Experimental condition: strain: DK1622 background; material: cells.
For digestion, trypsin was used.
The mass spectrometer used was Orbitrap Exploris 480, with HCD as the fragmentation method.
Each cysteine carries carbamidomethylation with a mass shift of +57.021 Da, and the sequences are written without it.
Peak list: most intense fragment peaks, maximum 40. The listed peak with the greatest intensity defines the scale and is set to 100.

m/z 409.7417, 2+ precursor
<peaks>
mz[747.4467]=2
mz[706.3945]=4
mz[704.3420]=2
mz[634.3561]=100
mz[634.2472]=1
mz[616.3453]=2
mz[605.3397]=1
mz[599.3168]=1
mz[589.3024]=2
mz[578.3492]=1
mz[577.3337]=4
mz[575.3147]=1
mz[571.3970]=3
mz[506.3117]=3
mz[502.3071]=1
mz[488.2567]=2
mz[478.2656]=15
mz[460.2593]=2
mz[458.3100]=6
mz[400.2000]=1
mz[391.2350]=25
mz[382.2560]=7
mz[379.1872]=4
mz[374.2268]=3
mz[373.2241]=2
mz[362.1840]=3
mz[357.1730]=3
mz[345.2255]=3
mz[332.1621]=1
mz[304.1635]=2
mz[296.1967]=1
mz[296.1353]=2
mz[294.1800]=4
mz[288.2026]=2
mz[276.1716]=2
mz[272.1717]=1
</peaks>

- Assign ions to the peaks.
  294.1800: y(2) +FK
391.2350: y(3) +P
478.2656: y(4) +S
577.3337: y(5) +V
634.3561: y(6) +G
747.4467: y(7) +I
374.2268: y(7)(2+)
276.1716: y(2)-H2O
373.2241: y(3)-H2O
460.2593: y(4)-H2O
616.3453: y(6)-H2O
332.1621: int(SPF)

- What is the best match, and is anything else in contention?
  {"AIGVSPFK": 0.99}

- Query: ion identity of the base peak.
  What appears at m/z 634.3561 is y(6), namely the last 6 residues (GVSPFK), charge 1+.